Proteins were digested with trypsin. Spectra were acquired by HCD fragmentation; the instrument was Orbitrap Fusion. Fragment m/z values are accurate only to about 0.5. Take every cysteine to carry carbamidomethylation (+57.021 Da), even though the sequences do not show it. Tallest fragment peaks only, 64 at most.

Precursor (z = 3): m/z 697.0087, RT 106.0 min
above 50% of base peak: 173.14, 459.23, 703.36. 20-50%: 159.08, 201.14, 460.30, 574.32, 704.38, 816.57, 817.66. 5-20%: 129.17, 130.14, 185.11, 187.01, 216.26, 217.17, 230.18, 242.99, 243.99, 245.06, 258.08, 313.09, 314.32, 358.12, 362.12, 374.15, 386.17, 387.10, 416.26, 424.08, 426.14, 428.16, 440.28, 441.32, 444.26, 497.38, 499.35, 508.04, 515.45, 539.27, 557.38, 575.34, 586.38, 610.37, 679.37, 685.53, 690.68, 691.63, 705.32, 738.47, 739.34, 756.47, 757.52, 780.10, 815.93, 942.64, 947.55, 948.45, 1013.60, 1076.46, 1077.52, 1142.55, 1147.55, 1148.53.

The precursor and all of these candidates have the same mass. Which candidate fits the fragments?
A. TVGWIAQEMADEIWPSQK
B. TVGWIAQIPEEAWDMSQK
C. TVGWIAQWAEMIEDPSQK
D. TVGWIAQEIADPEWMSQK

Choice C (TVGWIAQWAEMIEDPSQK).

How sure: almost certain
Peaks accounted for:
| m/z | ion |
|---|---|
| 129.17 | y_1-H2O+ |
| 130.14 | y_1-NH3+ |
| 159.08 | imm(W) |
| 173.14 | a_2+ |
| 201.14 | b_2+ |
| 230.18 | a_3+ or y_4++ |
| 362.12 | y_3+ |
| 416.26 | a_4+ |
| 441.32 | y_4-H2O+ |
| 444.26 | b_4+ |
| 459.23 | y_4+ |
| 460.30 | y_4+ isotope |
| 557.38 | b_5+ |
| 574.32 | y_5+ |
| 575.34 | y_5+ isotope |
| 610.37 | b_6-H2O+ |
| 703.36 | y_6+ |
| 704.38 | y_6+ isotope |
| 738.47 | b_7-H2O+ |
| 739.34 | b_7-NH3+ |
| 756.47 | b_7+ |
| 815.93 | b_14++ |
| 942.64 | b_8+ |
| 947.55 | y_8+ |
| 948.45 | y_8+ isotope |
| 1013.60 | b_9+ |
| 1076.46 | y_9+ |
| 1142.55 | b_10+ |
| 1147.55 | y_10+ |